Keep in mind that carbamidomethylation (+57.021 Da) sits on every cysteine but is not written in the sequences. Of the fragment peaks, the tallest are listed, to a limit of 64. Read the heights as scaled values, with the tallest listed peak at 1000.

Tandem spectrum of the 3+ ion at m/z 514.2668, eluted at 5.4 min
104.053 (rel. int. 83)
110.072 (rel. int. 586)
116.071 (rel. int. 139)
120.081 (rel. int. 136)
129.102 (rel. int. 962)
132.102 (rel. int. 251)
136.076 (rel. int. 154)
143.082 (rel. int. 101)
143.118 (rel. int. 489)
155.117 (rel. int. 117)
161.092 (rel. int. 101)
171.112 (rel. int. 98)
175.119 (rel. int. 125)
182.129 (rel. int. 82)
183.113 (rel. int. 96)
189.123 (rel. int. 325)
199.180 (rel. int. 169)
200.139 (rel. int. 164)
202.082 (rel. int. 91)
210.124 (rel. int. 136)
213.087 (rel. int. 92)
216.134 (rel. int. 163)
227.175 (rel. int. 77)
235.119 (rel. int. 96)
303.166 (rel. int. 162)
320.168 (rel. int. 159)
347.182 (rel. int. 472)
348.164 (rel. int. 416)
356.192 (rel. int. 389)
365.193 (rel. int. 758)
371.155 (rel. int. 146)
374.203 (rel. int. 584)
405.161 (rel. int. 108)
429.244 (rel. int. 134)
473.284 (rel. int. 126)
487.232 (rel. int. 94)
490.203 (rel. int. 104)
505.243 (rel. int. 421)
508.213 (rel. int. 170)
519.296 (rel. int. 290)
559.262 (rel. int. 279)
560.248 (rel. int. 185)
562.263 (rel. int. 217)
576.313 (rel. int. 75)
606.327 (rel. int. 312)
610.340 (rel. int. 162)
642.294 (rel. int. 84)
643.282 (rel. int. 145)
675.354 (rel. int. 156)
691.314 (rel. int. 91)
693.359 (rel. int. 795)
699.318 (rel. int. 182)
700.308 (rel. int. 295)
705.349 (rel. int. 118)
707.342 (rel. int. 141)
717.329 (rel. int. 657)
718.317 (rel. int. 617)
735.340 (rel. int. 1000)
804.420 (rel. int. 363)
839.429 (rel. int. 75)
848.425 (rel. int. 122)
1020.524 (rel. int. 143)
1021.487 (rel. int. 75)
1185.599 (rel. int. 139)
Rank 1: QVHPDTGISSKAMGI
ID confidence: confident, 99%
Modified residues: none
Molecular formula: C65H109N19O22S
Monoisotopic mass: 1539.7715 Da
Precursor mass error: +4.6 ppm
Explained intensity: 58%
Backbone bonds with an ion: 7 of 14
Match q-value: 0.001
Measured neutral mass: 1539.779 Da
Order not shown by the fragments: Q1-H3, P4-G7, K11-M13
Fragment annotation:
mz,ion
104.053,Imm-M
110.072,Imm-H
132.102,y1
171.112,y2-H2O
189.123,y2
200.139,a2
210.124,b2-H2O
213.087,int(PD)
216.134,int(SK)
235.119,int(HP)
303.166,int(SSK)
347.182,y7++
348.164,b3-NH3
365.193,b3
371.155,int(PDTG)
374.203,int(SSKA)
519.296,y5
559.262,b5-H2O
560.248,b5-NH3
606.327,y6
675.354,y7-H2O
693.359,y7
705.349,b14++
707.342,a7
717.329,b7-H2O
718.317,b7-NH3
735.340,b7
848.425,b8

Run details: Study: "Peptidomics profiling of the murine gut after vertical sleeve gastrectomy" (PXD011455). The material is from Mus musculus. The study asks whether raised plasma GLP-1 and PYY after bariatric surgery come from changes in gut hormone production. Peptides were profiled in stomach, intestinal regions and pancreas of mice after vertical sleeve gastrectomy or sham surgery. Recorded for this sample: extract: 80% acetonitrile supernatant, HLB solid phase extraction, reduced and alkylated peptides. Measurement was carried out with no protease digestion. Mass spectrometer: Q Exactive.